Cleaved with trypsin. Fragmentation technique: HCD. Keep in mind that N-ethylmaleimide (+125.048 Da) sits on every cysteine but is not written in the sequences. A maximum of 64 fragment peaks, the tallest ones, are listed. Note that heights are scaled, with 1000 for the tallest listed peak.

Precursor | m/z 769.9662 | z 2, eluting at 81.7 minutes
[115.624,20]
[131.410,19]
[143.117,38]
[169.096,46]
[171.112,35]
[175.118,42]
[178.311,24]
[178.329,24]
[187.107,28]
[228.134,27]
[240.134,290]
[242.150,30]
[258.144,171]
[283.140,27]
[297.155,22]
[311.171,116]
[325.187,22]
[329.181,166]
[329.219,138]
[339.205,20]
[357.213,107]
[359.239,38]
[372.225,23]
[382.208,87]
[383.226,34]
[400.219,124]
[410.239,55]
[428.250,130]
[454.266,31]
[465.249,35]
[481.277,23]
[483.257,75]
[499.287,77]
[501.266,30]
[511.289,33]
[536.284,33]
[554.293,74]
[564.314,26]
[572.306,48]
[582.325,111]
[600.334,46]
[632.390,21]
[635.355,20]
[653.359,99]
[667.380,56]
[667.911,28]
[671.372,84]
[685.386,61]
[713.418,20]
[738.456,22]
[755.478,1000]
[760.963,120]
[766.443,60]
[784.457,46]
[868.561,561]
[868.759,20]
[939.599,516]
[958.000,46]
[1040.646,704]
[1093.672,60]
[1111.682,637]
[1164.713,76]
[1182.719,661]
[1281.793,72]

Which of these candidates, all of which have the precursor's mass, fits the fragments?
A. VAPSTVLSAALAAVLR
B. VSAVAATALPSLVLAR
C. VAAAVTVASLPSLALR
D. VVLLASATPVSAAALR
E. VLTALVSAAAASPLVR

B, peptide VSAVAATALPSLVLAR. How many b and y ions does each candidate match? 2 for A, 17 for B, 4 for C, 4 for D and 5 for E.

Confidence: 0.99
Fragment ions: 143.117 [int. AV-CO], 169.096 [b2-H2O], 171.112 [int. AV], 175.118 [y1], 187.107 [b2], 240.134 [b3-H2O], 242.150 [int. AVA], 258.144 [b3], 329.181 [int. SAVA], 329.219 [a4], 339.205 [b4-H2O], 357.213 [b4], 359.239 [y3], 383.226 [int. TALP], 410.239 [b5-H2O], 428.250 [b5], 481.277 [b6-H2O], 499.287 [b6], 582.325 [b7-H2O], 600.334 [b7], 632.390 [y13-H2O^2], 653.359 [b8-H2O], 667.911 [y14-H2O^2], 671.372 [b8], 738.456 [y7-NH3], 755.478 [y7], 760.963 [p-H2O^2], 766.443 [b9-H2O], 784.457 [b9], 868.561 [y8], 939.599 [y9], 1040.646 [y10], 1093.672 [y11-H2O], 1111.682 [y11], 1164.713 [y12-H2O], 1182.719 [y12], 1281.793 [y13]